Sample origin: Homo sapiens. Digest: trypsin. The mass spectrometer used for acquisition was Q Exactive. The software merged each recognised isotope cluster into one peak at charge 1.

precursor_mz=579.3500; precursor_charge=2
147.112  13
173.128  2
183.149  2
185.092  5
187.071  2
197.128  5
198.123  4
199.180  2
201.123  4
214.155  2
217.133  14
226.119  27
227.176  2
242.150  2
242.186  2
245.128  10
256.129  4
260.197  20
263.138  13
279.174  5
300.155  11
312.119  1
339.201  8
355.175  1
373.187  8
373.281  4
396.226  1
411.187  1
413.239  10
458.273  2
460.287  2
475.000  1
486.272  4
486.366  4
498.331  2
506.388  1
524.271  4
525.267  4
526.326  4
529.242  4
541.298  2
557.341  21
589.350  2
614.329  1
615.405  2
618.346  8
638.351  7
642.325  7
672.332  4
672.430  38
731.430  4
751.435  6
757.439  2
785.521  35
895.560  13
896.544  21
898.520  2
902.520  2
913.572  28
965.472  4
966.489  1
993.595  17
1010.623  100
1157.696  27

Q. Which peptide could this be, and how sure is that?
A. FPQIGELILK [0.99]

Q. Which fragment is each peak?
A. y1 (147.112); y2 (260.197); y3 (373.281); y4 (486.366); y5 (615.405); y6 (672.430); y7 (785.521); y8 (913.572); y9 (1010.623); b2 (245.128); b3 (373.187); b4 (486.272); b6 (672.332); y2-H2O (242.186); y8-H2O (895.560); y8-NH3 (896.544); b3-H2O (355.175); a2 (217.133); a4 (458.273); prec (1157.696); int GE (187.071); int PQ-CO (198.123); int LI-CO (199.180); int QI-CO (214.155); int PQ (226.119); int LI (227.176); int QI (242.150); int IGE (300.155); int PQI (339.201); int PQIG (396.226); int IGEL (413.239); int PQIGE (525.267); int PQIGEL (638.351)

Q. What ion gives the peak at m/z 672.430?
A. You are looking at y6 at m/z 672.430, which corresponds to the last 6 residues (GELILK), charge 1+.

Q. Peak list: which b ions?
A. b2, b3, b4 and b6.

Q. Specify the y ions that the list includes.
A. y1, y2, y3, y4, y5, y6, y7, y8 and y9.